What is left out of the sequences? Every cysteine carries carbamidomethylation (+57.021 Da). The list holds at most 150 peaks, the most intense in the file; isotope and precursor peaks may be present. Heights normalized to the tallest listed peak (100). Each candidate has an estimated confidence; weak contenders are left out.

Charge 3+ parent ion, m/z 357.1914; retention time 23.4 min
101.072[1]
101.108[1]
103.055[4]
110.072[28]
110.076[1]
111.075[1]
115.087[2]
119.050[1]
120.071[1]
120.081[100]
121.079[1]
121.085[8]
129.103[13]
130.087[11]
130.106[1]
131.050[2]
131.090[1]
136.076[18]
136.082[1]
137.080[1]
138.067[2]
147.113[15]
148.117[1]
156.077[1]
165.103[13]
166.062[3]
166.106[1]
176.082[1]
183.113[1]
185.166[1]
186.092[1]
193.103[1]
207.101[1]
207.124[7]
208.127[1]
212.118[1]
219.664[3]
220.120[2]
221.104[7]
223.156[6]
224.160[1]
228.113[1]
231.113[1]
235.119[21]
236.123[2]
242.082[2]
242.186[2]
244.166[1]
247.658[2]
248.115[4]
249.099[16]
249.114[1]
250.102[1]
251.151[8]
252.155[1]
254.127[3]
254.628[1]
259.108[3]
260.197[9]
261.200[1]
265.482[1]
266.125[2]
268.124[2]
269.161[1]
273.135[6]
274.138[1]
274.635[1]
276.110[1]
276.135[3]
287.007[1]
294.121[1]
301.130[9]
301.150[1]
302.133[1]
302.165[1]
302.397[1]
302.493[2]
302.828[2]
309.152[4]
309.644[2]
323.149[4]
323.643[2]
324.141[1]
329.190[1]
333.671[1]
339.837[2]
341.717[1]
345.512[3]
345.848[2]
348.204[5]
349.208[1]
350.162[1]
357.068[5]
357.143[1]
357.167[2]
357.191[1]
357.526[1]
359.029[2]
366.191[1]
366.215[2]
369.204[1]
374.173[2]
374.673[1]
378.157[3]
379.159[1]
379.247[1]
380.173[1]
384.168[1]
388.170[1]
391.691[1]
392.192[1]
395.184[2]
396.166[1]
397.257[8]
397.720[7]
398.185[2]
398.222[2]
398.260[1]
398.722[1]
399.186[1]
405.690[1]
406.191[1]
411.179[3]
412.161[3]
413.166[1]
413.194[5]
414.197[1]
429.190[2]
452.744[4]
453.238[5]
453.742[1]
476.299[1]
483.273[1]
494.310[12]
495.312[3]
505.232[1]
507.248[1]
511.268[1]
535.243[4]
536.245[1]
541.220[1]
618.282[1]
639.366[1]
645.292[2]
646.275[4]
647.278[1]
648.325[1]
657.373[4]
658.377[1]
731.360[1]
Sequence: FQHYPHIK
Estimated confidence: firm
Elemental formula: C52H72N14O11
Monoisotopic mass: 1068.5505 Da
Precursor error: +1.7 ppm
Intensity explained: 69%
Bonds covered: 6 of 7
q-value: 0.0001
Source protein: DDB1- and CUL4-associated factor 13 (DCAF13, Q9NV06)
Protein's organism: Homo sapiens
Precursor neutral mass: 1068.552 Da
Fragment matches:
| m/z | ion |
|---|---|
| 147.113 | y1 |
| 260.197 | y2 |
| 397.257 | y3 |
| 494.310 | y4 |
| 247.658 | y4++ |
| 657.373 | y5 |
| 329.190 | y5++ |
| 397.720 | y6++ |
| 265.482 | y6+++ |
| 276.135 | b2 |
| 413.194 | b3 |
| 207.101 | b3++ |
| 405.690 | b6++ |
| 129.103 | y1-H2O |
| 130.087 | y1-NH3 |
| 242.186 | y2-H2O |
| 379.247 | y3-H2O |
| 476.299 | y4-H2O |
| 453.238 | y7-NH3++ |
| 259.108 | b2-NH3 |
| 395.184 | b3-H2O |
| 396.166 | b3-NH3 |
| 357.191 | prec+++ |
| 207.124 | PH-CO internal |
| 223.156 | HI-CO internal |
| 235.119 | PH internal |
| 251.151 | HI internal |
| 266.125 | QH internal |
| 273.135 | HY-CO internal |
| 301.130 | HY internal |
| 348.204 | PHI internal |
| 398.185 | HYP internal |
| 429.190 | QHY internal |
| 511.268 | YPHI internal |
| 535.243 | HYPH internal |
| 101.072 | immonium Q |
| 101.108 | immonium K |
| 110.072 | immonium H |
| 120.081 | immonium F |
| 136.076 | immonium Y |
| 111.075 | immonium H 13C |
| 121.085 | immonium F 13C |
| 130.106 | y1-H2O 13C |
| 131.090 | y1-NH3 13C |
| 137.080 | immonium Y 13C |
| 148.117 | y1 13C |
| 208.127 | PH-CO internal 13C |
| 224.160 | HI-CO internal 13C |
| 236.123 | PH internal 13C |
| 252.155 | HI internal 13C |
| 261.200 | y2 13C |
| 274.138 | HY-CO internal 13C |
| 302.133 | HY internal 13C |
| 349.208 | PHI internal 13C |
| 357.526 | prec+++ 13C |
| 398.222 | y6++ 13C |
| 398.722 | y6++ 13C2 |
| 406.191 | b6++ 13C |
| 414.197 | b3 13C |
| 453.742 | y7-NH3++ 13C |
| 495.312 | y4 13C |
| 536.245 | HYPH internal 13C |
| 658.377 | y5 13C |

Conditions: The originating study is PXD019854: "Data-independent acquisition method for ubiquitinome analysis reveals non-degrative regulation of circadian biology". Biological source: Homo sapiens. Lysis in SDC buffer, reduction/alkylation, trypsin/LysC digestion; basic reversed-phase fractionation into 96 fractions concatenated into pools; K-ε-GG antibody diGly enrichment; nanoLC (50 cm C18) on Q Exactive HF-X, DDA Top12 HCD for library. Recorded for this sample: strain: U2OS; material: cells; treatment: MG132 (proteasome inhibitor); dose: 10 µM; time: 4 h; medium: DMEM with 10% fetal bovine serum; extract: diGly (K-ε-GG) antibody enrichment; fraction: pool P2. Protein cleavage by trypsin. Frag. method: HCD.